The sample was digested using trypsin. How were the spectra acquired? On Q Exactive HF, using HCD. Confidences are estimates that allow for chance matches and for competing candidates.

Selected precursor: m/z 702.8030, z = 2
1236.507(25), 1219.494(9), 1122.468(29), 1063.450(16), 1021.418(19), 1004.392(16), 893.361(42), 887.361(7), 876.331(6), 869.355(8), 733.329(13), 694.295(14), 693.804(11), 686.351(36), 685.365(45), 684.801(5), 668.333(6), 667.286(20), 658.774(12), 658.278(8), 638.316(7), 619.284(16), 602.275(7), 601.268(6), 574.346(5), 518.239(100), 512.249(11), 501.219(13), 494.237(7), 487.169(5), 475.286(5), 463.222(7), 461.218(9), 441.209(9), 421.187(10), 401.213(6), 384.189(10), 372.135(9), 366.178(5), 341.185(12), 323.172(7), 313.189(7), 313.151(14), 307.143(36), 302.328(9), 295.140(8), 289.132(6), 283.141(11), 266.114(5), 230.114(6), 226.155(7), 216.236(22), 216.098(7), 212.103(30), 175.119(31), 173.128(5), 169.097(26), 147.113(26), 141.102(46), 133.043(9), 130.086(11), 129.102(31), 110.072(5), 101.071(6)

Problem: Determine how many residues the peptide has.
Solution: It has 12 residues.

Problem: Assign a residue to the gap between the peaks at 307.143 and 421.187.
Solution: A gap of 114.044 fits asparagine (N), residue mass 114.043.

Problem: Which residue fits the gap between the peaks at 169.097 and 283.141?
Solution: Peak-to-peak difference 114.044; matches asparagine (N), residue mass 114.043.

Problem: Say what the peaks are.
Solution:
- 101.071: imm. Q
- 129.102: y1-H2O
- 130.086: y1-NH3
- 133.043: imm. C(cam)
- 141.102: a2
- 147.113: y1
- 169.097: b2
- 212.103: int PN
- 216.098: int NT
- 230.114: int TQ
- 266.114: b3-NH3
- 283.141: b3
- 289.132: y2-H2O
- 295.140: int PNT-H2O
- 307.143: y2
- 313.151: int PNT
- 366.178: b4-H2O
- 372.135: int PNC[Carbamidomethyl]
- 384.189: b4
- 421.187: y3
- 441.209: int PNTQ
- 494.237: b5-H2O
- 501.219: y4-NH3
- 512.249: b5
- 518.239: y4
- 619.284: y5
- 658.278: y11-H2O²⁺
- 658.774: y11-NH3²⁺
- 667.286: y11²⁺
- 693.804: precursor-H2O²⁺
- 694.295: precursor-NH3²⁺
- 733.329: y6
- 869.355: b8-H2O
- 876.331: y7-NH3
- 887.361: b8
- 893.361: y7
- 1004.392: y8-NH3
- 1021.418: y8
- 1122.468: y9
- 1219.494: y10-NH3
- 1236.507: y10

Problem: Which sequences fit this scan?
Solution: APNTQC[Carbamidomethyl]NTPNC[Carbamidomethyl]K
Probability correct: 99%
Close rivals: none

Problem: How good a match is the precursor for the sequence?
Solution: The m/z calculates to 702.8034, so the error is -0.5 ppm.

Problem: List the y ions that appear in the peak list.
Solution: y1, y2, y3, y4, y5, y6, y7, y8, y9, y10 and y11.

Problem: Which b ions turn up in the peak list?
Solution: b2, b3, b4, b5 and b8.